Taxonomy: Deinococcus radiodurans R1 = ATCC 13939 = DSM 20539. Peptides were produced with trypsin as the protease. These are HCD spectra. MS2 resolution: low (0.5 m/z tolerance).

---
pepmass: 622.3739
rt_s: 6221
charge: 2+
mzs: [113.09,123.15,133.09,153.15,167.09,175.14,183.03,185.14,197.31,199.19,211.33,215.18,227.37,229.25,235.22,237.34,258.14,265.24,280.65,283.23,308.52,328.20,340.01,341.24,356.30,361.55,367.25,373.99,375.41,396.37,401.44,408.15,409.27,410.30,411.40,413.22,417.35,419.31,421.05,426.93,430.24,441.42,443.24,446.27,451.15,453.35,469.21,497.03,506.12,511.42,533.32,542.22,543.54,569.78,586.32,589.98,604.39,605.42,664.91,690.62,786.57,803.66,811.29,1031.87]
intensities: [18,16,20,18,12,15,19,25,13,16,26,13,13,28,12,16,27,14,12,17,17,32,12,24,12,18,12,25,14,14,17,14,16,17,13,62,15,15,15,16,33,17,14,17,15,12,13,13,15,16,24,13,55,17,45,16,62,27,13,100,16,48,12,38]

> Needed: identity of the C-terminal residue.
R, arginine.

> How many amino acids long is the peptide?
Residues: 11.

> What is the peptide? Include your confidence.
- LVDLLFLSPAR, probability 0.99

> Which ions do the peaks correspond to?
690.62 [y6], 543.54 [y5], 803.66 [y7], 1031.87 [y9], 430.24 [y4], 328.20 [b3], 229.25 [y2-17], 441.42 [b4], 175.14 [y1]